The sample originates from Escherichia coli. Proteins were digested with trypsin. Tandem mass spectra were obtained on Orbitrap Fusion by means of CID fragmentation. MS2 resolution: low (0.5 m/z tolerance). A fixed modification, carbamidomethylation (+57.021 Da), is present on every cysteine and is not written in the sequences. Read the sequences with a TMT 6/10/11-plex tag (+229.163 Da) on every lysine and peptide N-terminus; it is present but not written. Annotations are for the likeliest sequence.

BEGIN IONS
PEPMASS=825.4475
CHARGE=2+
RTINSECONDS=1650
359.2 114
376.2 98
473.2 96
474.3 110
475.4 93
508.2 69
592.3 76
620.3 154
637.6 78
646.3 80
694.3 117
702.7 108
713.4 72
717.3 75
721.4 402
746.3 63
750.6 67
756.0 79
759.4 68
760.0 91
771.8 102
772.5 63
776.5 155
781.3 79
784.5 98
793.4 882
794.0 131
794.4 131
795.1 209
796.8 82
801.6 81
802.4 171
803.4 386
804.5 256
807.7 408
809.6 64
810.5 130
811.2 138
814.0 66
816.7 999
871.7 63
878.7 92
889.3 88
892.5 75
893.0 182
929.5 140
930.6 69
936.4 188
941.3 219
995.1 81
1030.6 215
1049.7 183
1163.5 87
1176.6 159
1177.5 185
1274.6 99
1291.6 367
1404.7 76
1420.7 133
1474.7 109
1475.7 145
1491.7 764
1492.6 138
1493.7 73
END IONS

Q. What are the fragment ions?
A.
  929.5 y8
  1030.6 y9 +T
  1177.5 y10 +F
  1291.6 y11 +N
  646.3 y11 2+
  473.2 b2 +EN
  620.3 b3 +F
  721.4 b4 +T
  936.4 b6 +TN
  1163.5 b8 +LN
  1404.7 b10 +QL
  1475.7 b11 +A
  1274.6 b9-NH3
  592.3 a3
  359.2 b1 or y3
  816.7 p-H2O 2+
  930.6 y8 iso1

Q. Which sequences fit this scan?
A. ENFTTNLNQLAR
How sure: almost certain
Also possible: nothing close

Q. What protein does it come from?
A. ATP-dependent Clp protease ATP-binding subunit ClpA (clpA, P0ABI1), residues 170 to 181.